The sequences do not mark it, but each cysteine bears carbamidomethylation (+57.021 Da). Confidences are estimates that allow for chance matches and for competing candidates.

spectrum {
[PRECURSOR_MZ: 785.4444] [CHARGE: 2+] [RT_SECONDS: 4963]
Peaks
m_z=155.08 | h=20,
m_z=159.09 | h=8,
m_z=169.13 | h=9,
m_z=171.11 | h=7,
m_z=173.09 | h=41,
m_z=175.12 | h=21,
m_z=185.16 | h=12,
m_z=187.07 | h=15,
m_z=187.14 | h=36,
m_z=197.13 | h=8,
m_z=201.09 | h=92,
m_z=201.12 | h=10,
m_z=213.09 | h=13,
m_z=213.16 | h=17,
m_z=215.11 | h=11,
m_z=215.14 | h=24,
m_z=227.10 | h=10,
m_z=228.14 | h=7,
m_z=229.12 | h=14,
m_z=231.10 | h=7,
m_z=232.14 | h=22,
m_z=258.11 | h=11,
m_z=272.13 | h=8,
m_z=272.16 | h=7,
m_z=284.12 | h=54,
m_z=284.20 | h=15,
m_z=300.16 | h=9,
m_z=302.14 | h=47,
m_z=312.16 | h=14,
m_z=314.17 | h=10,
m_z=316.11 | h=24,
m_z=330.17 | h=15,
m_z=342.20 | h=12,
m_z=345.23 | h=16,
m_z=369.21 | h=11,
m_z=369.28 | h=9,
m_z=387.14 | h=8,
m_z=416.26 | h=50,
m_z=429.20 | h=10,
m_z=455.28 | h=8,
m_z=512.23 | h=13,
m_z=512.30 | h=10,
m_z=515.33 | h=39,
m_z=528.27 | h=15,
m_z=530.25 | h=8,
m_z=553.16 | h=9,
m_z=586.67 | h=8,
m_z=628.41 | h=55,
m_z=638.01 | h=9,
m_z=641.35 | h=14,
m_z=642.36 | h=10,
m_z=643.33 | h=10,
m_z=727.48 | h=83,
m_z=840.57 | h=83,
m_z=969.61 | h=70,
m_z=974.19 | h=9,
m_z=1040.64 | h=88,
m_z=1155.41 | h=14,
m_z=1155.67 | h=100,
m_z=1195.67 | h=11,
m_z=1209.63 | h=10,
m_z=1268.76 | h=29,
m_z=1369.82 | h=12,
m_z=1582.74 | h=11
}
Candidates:
  AETLDAEIVLVAIGR 99%
PTMs: none
Calculated mass: 1568.8774 Da
Intensity explained: 82%
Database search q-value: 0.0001
Precursor neutral mass: 1568.874 Da
Order not shown by the fragments: A1-E2
Peaks accounted for: {"y1": 175.12, "y2": 232.14, "y3": 345.23, "y4": 416.26, "y5": 515.33, "y6": 628.41, "y7": 727.48, "y8": 840.57, "y9": 969.61, "y10": 1040.64, "y11": 1155.67, "y12": 1268.76, "y13": 1369.82, "b2": 201.09, "b3": 302.14, "b5": 530.25, "y2-NH3": 215.11, "b3-H2O": 284.12, "b5-H2O": 512.23, "a2": 173.09, "VA internal": 171.11, "IV-CO internal": 185.16, "DA internal": 187.07, "TL-CO internal": 187.14, "TL-H2O internal": 197.13, "LD-CO internal": 201.12, "ET-H2O internal": 213.09, "IV internal": 213.16, "TL internal": 215.14, "LD internal": 229.12, "ET internal": 231.10, "LVA internal": 284.20, "TLD-H2O internal": 312.16, "AEI internal": 314.17, "DAE internal": 316.11, "TLD internal": 330.17, "EIV internal": 342.20, "LDAE internal": 429.20, "EIVL internal": 455.28}

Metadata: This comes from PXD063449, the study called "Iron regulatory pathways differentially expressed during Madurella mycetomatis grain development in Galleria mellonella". Sampled organism(s): Madurella mycetomatis. Experimental condition: strain: MM55; material: mycelia; treatment: iron limitation; time: 7 days; medium: iron-deplete yeast nitrogen base with glucose and glutamine, pH 6.5; extract: SDS lysate, FASP tryptic digest. Cleavage enzyme: trypsin. Acquired on Q Exactive with HCD.